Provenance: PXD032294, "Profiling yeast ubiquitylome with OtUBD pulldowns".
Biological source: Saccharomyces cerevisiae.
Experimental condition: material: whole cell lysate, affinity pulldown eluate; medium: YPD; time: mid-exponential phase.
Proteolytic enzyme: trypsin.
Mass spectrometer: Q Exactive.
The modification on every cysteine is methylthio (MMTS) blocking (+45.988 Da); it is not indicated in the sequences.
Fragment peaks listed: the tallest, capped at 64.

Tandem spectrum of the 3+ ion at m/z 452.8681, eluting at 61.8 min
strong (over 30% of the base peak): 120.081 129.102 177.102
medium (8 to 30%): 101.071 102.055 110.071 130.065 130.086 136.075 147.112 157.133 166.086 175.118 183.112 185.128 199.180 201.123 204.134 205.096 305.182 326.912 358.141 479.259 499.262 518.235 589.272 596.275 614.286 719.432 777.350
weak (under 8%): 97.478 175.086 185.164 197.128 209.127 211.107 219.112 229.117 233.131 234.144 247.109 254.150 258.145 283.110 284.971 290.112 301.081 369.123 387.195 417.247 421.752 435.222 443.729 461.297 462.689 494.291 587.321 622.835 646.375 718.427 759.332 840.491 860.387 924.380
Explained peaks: 177.102 [a2+], 120.081 [immonium F], 129.102 [y1-H2O+], 614.286 [y6+], 136.075 [immonium Y], 201.123 [EV-CO internal], 777.350 [y7+], 147.112 [y1+], 110.071 [immonium H], 205.096 [b2+], 130.086 [y1-NH3+], 102.055 [immonium E], 305.182 [y3+], 204.134 [y2+], 596.275 [y6-H2O+], 499.262 [y5+], 860.387 [y8-CH4SO+], 924.380 [y8+], 247.109 [VM(+15.99) internal], 229.117 [EV internal], 211.107 [EV-H2O internal], 759.332 [y7-H2O+]
Likeliest peptide: GFEVM(+15.99)YN(+0.98)GHTGK (prob. 99%)
Modifications: oxidation on M5 and deamidation on N7
Intensity explained: 59%
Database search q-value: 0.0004
Protein: DNA-directed RNA polymerase II subunit RPB2 (RPB2, P08518)
Residues: 1068-1079
Neutral mass: 1355.582 Da
Residues whose order the peaks leave open: G1-F2, E3-V4, G8-H9